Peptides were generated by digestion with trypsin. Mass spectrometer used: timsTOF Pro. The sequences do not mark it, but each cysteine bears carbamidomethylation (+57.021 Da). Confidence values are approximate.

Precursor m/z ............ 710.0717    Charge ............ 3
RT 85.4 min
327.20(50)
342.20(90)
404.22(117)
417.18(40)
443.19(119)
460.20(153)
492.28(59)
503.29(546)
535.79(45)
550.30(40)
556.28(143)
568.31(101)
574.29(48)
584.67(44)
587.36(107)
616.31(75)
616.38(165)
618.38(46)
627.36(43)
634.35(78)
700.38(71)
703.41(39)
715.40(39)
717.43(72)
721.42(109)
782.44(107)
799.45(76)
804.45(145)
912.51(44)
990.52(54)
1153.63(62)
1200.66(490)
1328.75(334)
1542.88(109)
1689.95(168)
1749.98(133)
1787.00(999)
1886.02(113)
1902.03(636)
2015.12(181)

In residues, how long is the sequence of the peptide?
Its length is 20 residues.

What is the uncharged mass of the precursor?
Subtract 1.00728 from the m/z and multiply the result by 3: 2127.193 Da.

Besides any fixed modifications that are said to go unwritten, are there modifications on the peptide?
No, none to report.

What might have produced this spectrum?
IIDPFTIKPLDASTIVASAR
Match probability: 99%
Runners-up: none

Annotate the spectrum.
342.20 b3 | 404.22 y4 | 503.29 y5 | 568.31 b5-18 | 587.36 internal PFTIK | 616.38 y6 | 627.36 b11^2+ | 717.43 y7 | 721.42 y14^2+ | 782.44 b7-18 | 804.45 y8 | 990.52 y10 | 1200.66 y12 | 1328.75 y13 | 1542.88 y15 | 1689.95 y16 | 1787.00 y17 | 1902.03 y18 | 2015.12 y19

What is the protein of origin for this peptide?
transketolase (LOC113069162, A0A6P6MN50, Carassius auratus), residues 534 to 553; number of other genes with the same peptide: 17.